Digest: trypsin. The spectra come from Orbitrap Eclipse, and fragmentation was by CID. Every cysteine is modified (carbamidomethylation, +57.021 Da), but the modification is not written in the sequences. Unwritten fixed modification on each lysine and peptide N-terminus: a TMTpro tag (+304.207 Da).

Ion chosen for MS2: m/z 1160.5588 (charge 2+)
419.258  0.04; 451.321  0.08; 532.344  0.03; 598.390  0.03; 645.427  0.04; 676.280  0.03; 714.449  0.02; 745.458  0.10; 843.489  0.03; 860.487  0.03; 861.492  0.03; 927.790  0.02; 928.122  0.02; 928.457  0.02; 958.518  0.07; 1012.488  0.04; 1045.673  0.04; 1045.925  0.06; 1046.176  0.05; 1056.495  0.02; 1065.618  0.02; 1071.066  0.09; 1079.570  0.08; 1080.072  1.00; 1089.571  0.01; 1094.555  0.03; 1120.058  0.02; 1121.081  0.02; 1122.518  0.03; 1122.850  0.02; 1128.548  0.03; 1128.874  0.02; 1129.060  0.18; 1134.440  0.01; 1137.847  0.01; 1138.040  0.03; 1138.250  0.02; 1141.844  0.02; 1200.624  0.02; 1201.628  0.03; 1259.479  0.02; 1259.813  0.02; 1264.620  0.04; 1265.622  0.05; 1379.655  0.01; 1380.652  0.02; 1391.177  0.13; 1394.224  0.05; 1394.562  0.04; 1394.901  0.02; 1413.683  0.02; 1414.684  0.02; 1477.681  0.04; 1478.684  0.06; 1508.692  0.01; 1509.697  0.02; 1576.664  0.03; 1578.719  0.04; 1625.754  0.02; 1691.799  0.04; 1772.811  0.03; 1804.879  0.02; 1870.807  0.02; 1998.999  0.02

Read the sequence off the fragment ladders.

The 2+ precursor ion, m/z 1160.5588, has neutral mass 2319.103 Da.

For the y series, read from the C-terminus and start from water plus a proton (19.018):
y1 451.321: +432.303 = K(+304.21)
y2 598.390: +147.069 = F
y3 745.458: +147.068 = F
y4 860.487: +115.029 = D
y(n) 1264.620: +404.133 = a stretch of undetermined residues
y(n) 1379.655: +115.035 = D
y(n) 1508.692: +129.037 = E
From the last y ion to the whole peptide (MH+): 811.42 = a stretch of undetermined residues

b ions, from the N-terminus, starting at a proton (1.007):
b1 419.258: +418.251 = N with the terminal +304.21
b2 532.344: +113.086 = L/I
b3 645.427: +113.083 = L/I
b(n) 1056.495: +411.068 = a stretch of undetermined residues

Across the two ladders, b 645.427 to the complement of y 1508.692: 167.00 = S(+79.97)

Together the steps give NLLS[+79.9663]ED<404.133>DFFK, with each open stretch written as its mass. Any L could be I.

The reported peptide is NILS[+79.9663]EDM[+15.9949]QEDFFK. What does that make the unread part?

404.133 = M[+15.9949]QE (calculated 404.137)
Peptide mass: 2319.099 Da (calculated).

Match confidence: high
Matched peaks: b1 = 419.258, y1 = 451.321, b2 = 532.344, y2 = 598.390, b3 = 645.427, b4-H3PO4 = 714.449, y3 = 745.458, b5-H3PO4 = 843.489, y4 = 860.487, b6-H3PO4 = 958.518, b6 = 1056.495, y7-CH4SO = 1200.624, y7 = 1264.620, y7 iso1 = 1265.622, y8 = 1379.655, y8 iso1 = 1380.652, b10-H3PO4 = 1477.681, b10-H3PO4 iso1 = 1478.684, y9 = 1508.692, y9 iso1 = 1509.697